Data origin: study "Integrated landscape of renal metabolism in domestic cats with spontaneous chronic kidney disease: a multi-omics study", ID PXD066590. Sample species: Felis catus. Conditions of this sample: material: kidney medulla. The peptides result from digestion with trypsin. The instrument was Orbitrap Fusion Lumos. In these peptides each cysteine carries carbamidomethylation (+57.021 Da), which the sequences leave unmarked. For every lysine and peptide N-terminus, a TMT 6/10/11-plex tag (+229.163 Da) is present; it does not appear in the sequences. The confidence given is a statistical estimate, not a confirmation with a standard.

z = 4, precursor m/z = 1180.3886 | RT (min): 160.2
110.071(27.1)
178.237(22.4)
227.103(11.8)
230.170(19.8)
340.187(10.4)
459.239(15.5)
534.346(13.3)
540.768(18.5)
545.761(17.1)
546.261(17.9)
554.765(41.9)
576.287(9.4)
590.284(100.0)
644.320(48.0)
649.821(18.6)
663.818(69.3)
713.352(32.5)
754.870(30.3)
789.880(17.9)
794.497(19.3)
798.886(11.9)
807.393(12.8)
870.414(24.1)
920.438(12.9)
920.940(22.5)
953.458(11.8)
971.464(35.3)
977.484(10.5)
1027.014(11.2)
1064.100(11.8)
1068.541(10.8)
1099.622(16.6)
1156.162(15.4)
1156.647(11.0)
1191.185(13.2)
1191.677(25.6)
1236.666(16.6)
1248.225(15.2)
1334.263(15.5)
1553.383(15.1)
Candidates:
1) NDANPETHAFVTSPEIVTALAIAGTLKFN[Deamidated]PETDFLTGK: 0.65
2) NDANPETHAFVTSPEIVTALAIAGTLKFNPETDFLTGK selected as M+1: 0.25
Protein's organism: Felis catus | Measured neutral mass: 4717.525 Da
Fragment matches (top candidate):
  534.346 y3
  794.497 y5
  1236.666 y9
  1064.100 y15++
  1099.622 y16++
  1156.162 y17++
  1191.677 y18++
  1248.225 y19++
  1334.263 y21++
  1553.383 y25++
  459.239 b2
  644.320 b4
  870.414 b6
  971.464 b7
  554.765 b8++
  590.284 b9++
  663.818 b10++
  713.352 b11++
  807.393 b13++
  920.438 b15++
  953.458 b7-H2O
  545.761 b8-H2O++
  754.870 b12-H2O++
  798.886 b13-NH3++
  1068.541 b18-NH3++
  227.103 internal PE
  340.187 internal PEI
  110.071 imm. H
  230.170 intact tag
  546.261 b8-H2O++ 13C
  920.940 b15++ 13C